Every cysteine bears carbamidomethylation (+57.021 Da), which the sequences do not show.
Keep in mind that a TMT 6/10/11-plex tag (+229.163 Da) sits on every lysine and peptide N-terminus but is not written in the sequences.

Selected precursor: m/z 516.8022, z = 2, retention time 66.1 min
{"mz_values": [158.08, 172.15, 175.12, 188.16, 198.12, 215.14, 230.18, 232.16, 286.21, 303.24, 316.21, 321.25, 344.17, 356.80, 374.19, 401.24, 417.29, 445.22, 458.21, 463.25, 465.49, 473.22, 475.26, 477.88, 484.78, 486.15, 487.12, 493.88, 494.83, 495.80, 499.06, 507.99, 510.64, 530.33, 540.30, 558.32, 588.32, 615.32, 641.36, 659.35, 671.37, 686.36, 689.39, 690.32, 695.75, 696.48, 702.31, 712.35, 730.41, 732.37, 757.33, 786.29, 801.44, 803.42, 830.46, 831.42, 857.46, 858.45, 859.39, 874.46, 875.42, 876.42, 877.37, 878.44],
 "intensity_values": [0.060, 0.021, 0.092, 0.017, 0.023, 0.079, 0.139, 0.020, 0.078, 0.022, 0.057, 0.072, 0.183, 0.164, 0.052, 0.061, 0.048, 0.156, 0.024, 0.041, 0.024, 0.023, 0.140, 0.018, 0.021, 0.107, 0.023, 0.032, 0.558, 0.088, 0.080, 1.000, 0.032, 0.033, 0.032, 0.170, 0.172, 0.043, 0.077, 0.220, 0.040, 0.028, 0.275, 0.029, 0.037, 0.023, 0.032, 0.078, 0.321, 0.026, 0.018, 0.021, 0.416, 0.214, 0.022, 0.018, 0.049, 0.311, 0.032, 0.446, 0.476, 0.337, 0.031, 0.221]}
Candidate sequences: {"NTITAAGR": "99%"}
Theoretical neutral mass: 1031.5926 Da
Backbone bonds with an ion: 7 of 7
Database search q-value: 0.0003
From protein: Electron transfer flavoprotein subunit alpha, mitochondrial (Etfa, P13803)
Organism: Rattus norvegicus
Precursor neutral mass: 1031.590 Da
Peptide ends: one end was not made by the enzyme
Explained peaks: 158.08 y1-NH3+, 175.12 y1+, 215.14 y2-NH3+, 232.16 y2+, 303.24 y3+, 316.21 a1+, 344.17 b1+, 374.19 y4+, 417.29 a2+, 445.22 b2+, 458.21 y5-NH3+, 475.26 y5+, 507.99 p-H2O++, 530.33 a3+, 540.30 b3-H2O+, 558.32 b3+, 588.32 y6+, 641.36 b4-H2O+, 659.35 b4+, 671.37 y7-H2O+, 689.39 y7+, 690.32 y7+ isotope, 712.35 b5-H2O+, 730.41 b5+, 801.44 b6+, 830.46 a7+, 858.45 b7+, 859.39 b7+ isotope

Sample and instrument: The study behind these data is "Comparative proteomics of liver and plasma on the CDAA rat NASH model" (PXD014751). Sample source (organism): Rattus norvegicus. Experimental condition: strain: Han Wistar (RjHan:WI); time: 12 weeks on diet; diet: CDAA and CSAA animals mixed in one TMT plex. Peptides were produced with trypsin as the protease. Spectra from Orbitrap Fusion Lumos, fragmentation method CID. Expect fragment mass errors of up to 0.5 m/z.